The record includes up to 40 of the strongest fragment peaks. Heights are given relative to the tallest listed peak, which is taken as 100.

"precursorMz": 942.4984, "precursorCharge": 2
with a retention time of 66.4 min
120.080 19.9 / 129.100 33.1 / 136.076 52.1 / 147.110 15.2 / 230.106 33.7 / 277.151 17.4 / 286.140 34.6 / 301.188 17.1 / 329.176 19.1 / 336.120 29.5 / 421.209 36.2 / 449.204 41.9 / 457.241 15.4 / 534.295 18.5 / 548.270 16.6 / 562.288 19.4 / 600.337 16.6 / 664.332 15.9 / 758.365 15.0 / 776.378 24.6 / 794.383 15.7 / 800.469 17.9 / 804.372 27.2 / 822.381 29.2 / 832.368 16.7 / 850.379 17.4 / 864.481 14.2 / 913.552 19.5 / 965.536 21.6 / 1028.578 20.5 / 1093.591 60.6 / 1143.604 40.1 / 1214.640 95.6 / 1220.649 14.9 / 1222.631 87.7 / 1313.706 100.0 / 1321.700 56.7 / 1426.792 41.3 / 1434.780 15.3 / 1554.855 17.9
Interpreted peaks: 1220.649 -> y11+, 664.332 -> b6+, 120.080 -> imm. F
ID: DIANHLLFEVATEVANK
Est. probability: 60%
Likely interfering peptide: TAGVQIVADDLTVTNPLR (2+), giving 457.241 -> b5+, 913.552 -> y8+, 1028.578 -> y9+, 1143.604 -> y10+, 1214.640 -> y11+, 1313.706 -> y12+, 1426.792 -> y13+, 1554.855 -> y14+

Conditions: The peptides result from digestion with trypsin.